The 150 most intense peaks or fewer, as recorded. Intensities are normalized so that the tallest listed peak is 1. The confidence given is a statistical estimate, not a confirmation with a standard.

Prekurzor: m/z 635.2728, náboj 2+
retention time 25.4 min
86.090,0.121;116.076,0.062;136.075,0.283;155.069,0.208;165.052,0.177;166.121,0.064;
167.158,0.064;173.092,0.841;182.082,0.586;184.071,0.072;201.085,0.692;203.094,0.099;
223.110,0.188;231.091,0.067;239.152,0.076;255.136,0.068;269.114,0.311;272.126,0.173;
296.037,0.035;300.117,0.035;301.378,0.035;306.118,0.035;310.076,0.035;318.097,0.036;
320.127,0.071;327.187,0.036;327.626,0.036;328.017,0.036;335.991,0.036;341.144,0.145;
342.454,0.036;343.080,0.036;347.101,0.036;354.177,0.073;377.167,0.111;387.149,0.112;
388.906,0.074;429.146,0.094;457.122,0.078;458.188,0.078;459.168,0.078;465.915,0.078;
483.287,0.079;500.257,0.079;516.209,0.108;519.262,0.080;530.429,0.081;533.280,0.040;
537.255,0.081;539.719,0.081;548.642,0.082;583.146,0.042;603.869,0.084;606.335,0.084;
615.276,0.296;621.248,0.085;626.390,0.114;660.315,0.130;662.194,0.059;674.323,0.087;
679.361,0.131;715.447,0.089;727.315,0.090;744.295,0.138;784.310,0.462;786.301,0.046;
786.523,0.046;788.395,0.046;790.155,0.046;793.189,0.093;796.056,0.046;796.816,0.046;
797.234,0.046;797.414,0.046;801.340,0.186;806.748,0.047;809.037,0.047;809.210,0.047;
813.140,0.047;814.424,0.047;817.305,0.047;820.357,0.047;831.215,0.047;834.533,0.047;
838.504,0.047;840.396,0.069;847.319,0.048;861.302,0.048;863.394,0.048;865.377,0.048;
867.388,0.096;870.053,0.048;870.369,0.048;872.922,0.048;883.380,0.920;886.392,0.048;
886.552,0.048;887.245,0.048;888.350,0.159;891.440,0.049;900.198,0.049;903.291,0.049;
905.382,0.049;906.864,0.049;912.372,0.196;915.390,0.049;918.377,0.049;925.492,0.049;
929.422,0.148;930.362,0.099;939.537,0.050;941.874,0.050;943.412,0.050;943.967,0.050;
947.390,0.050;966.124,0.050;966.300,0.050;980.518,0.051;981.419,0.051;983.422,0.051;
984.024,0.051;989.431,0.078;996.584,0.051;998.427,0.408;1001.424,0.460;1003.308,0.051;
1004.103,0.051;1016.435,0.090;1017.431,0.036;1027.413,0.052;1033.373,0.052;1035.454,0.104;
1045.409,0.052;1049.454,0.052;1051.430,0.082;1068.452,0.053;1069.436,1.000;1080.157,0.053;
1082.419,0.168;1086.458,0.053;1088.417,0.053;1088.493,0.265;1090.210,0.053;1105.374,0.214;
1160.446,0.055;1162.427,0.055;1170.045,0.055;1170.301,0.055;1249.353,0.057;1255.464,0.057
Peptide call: AEADVREDDSY
Certainty: firm
PTMs: none
Elemental formula: C51H76N14O24
Theoretical neutral mass: 1268.5157 Da
Mass error: +12.1 ppm
Intensity explained: 40%
Cleavages seen: 7 of 10
Peak annotations:
182.082  y1
269.114  y2
784.310  y6
883.380  y7
998.427  y8
1069.436  y9
201.085  b2
272.126  b3
387.149  b4
886.392  b8
1001.424  b9
865.377  y7-H2O
1051.430  y9-H2O
983.422  b9-H2O
173.092  a2
516.209  internal-REDD
136.075  immonium Y

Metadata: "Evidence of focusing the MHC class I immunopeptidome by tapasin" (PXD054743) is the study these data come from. The biological material was derived from Homo sapiens. Sample conditions: strain: LCL 721.220; material: B-lymphoblast cell line; genotype: HLA-B*44:02 with tapasin; extract: MHC class I immunoaffinity purified peptides, acid eluted; fraction: 5. The workflow contained no protease digestion step. The data come from TripleTOF 5600.